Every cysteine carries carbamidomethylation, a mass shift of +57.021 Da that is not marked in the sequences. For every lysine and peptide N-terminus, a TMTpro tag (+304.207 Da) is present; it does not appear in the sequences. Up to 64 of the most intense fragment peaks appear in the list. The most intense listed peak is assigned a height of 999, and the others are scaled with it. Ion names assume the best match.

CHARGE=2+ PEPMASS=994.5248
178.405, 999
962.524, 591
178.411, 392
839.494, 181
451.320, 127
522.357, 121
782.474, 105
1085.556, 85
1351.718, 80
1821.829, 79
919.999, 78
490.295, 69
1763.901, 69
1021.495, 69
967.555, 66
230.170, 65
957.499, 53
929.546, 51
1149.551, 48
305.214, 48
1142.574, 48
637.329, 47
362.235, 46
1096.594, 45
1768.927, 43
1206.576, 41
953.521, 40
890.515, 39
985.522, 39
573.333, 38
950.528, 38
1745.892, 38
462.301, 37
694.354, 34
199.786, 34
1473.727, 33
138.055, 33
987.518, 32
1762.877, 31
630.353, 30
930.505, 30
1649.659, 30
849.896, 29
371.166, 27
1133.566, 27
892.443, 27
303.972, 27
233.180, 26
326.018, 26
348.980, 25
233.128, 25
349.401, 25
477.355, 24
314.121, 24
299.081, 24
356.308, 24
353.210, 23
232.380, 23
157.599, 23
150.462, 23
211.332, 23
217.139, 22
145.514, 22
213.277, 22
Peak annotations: {"451.32": "y1", "522.36": "y2", "782.47": "y4", "839.49": "y5", "967.56": "y6", "1096.59": "y7", "1351.72": "y10", "362.24": "b1", "490.30": "b2", "637.33": "b3", "694.35": "b4", "1021.50": "b7", "1149.55": "b8", "1206.58": "b9", "950.53": "y6-NH3", "573.33": "b3-CH4SO", "630.35": "b4-CH4SO", "957.50": "b7-CH4SO", "1085.56": "b8-CH4SO", "1142.57": "b9-CH4SO", "1473.73": "b12-CH4SO", "462.30": "a2", "962.52": "prec-CH4SO++", "985.52": "prec-H2O++", "305.21": "whole tag"}
Suggested sequence: GQM[Oxidation]GPTEQGPYAK
Estimated confidence: secure
Calculated monoisotopic mass: 1987.0330 Da
Precursor mass error: +1.0 ppm
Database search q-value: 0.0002
Protein match: Chloride channel CLIC-like protein 1 (CLCC1, Q96S66)
Position in protein: 402-414
Taxon: Homo sapiens
Neutral mass: 1987.035 Da
Residues whose order the peaks leave open: P5-T6, P10-Y11

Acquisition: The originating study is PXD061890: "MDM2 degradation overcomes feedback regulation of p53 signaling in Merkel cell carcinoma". Species sampled: Homo sapiens. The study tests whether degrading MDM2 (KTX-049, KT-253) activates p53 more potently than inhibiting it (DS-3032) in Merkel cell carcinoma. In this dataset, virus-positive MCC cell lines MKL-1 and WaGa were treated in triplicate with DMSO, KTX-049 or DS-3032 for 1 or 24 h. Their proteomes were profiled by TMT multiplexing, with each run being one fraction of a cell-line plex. The protease here was trypsin. The measurements used Orbitrap Fusion Lumos as the mass spectrometer and HCD for fragmentation.